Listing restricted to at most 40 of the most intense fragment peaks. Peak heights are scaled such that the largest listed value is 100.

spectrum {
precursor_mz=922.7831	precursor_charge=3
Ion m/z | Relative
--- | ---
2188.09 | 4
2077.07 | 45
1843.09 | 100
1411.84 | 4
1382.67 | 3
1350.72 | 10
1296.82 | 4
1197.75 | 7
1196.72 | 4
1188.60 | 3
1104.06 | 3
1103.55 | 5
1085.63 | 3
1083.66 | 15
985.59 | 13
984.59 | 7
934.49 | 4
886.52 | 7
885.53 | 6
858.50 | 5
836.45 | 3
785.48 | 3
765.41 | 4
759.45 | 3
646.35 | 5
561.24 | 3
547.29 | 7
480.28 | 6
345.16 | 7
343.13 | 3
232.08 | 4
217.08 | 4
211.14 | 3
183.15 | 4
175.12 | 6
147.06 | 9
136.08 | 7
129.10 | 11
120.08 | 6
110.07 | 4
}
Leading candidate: TDC[+71.0371]GLEPLVEGAKGEQMTAGLDGYIK, low, 40%
Measured neutral mass: 2765.327 Da
Peak annotations: 480.28 y4 | 765.41 y7 | 836.45 y8 | 1382.67 y13 | 2077.07 y20 | 1103.55 y21++ | 1188.60 y23++ | 217.08 b2 | 561.24 b5 | 129.10 y1-H2O | 2188.09 y21-H2O | 345.16 internal-C[+71.0371]GL | 136.08 Y immonium

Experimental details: The sample is from Trypanosoma brucei. Conditions of this sample: material: cells; time: bloodstream form. The proteins underwent trypsin digestion. Instrument used: Q Exactive. Charge deconvolution was applied to those fragments whose charge was readable.